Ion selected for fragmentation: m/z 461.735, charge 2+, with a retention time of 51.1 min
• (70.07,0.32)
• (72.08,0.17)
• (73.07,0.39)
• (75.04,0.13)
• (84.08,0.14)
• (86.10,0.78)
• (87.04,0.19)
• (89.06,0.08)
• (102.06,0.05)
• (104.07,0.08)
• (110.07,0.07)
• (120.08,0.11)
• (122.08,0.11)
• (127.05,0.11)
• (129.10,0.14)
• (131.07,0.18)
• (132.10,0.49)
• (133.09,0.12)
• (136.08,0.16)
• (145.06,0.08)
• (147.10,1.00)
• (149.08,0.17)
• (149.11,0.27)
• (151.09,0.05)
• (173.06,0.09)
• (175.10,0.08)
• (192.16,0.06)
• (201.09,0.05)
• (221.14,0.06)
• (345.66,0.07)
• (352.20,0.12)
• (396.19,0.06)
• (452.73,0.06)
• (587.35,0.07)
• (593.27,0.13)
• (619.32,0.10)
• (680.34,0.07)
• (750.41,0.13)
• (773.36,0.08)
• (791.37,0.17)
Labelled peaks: imm P = 70.07; imm L/I = 86.10; y1 = 132.10; imm Y = 136.08; a2 = 145.06; b2 = 173.06; b6^2+ = 345.66; b7^2+ = 396.19; precursor-H2O^2+ = 452.73; y5 = 587.35; b5 = 593.27; y6 = 750.41; b7-H2O = 773.36; b7 = 791.37
Best hit: GDYRTPTL
Match confidence: 0.99
Matched intensity: 40%
Bonds covered: 5 of 7
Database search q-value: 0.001
Protein match: Protein bicaudal D homolog 1 (BICD1, Q96G01)
Position in protein: 298-305
Species: Homo sapiens
Measured neutral mass: 921.455 Da
Stretches of unproven order: G1-D2, R4-T5

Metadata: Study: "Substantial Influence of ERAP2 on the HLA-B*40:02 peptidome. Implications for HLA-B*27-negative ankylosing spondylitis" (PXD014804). Origin (species): Homo sapiens. Sample details: strain: HMy2.C1R transfected with HLA-B*40:02; material: B lymphoblastoid cells; extract: HLA class I-bound peptides (W6/32 immunoaffinity, acid elution). Protease treatment was omitted before the peptides were measured. The measurements used Q Exactive as the mass spectrometer and HCD for fragmentation.